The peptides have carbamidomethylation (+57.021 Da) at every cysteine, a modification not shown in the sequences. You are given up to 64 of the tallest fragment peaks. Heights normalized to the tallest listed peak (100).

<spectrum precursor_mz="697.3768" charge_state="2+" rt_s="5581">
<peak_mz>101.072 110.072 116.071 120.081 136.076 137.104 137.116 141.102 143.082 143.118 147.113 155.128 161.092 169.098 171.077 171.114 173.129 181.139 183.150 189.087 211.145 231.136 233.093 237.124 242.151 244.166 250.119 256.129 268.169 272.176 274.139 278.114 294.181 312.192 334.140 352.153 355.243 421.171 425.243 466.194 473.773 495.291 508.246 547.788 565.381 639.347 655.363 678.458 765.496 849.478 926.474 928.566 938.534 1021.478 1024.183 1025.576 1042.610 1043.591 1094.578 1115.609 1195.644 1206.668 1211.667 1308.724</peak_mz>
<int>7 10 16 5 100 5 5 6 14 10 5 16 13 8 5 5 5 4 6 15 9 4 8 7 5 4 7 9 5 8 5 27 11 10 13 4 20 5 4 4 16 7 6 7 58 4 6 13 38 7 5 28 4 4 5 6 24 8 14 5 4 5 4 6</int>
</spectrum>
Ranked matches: {"STYNYSLPITVK[Label:13C(6)15N(2)]": "99%"}
Precursor mass error: +0.7 ppm
Bond coverage: 8 of 11
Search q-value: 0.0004
From protein: General transcription factor 3C polypeptide 5 (GTF3C5, Q9Y5Q8)
Observed mass: 1392.739 Da
Annotation: y1 = 155.128, y3 = 355.243, y5 = 565.381, y6 = 678.458, y7 = 765.496, y8 = 928.566, y9 = 1042.610, b2 = 189.087, b3 = 352.153, b4 = 466.194, y1-H2O = 137.116, y9-NH3 = 1025.576, b2-H2O = 171.077, b3-H2O = 334.140, a2 = 161.092, int LP-CO = 183.150, int LP = 211.145, int YN-CO = 250.119, int YN = 278.114, int PIT-H2O = 294.181, int PIT = 312.192, Y immonium = 136.076

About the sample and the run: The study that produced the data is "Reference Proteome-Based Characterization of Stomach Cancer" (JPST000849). Origin (species): Homo sapiens. Sample conditions: strain: MKN-45; material: cells; health: stomach cancer; fraction: fraction 7. The protease used was trypsin. Peptides were fragmented with HCD and the spectra were recorded on Q Exactive.